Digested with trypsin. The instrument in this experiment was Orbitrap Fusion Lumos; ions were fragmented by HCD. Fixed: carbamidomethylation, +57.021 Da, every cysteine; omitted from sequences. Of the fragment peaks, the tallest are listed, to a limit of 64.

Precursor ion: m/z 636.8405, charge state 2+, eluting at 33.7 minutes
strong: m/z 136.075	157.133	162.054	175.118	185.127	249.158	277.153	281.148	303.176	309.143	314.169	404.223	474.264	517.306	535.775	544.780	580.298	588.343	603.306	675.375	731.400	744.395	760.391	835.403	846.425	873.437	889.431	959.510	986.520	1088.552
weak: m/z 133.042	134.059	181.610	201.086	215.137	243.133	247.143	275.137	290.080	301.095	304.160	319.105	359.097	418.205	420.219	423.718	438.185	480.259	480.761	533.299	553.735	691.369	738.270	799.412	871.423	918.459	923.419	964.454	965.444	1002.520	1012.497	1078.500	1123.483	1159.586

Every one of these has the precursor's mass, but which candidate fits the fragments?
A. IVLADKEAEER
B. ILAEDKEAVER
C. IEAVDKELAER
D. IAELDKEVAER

Pick D, IAELDKEVAER.

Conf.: very strong, 99%
Peak annotations:
157.13: a2
175.12: y1
185.13: b2
304.16: y2
314.17: b3
423.72: y7^2+
474.26: y4
480.26: y8^2+
535.78: y9-H2O^2+
544.78: y9^2+
580.30: y10^2+
603.31: y5
731.40: y6
799.41: b7
846.43: y7
959.51: y8
1088.55: y9
1159.59: y10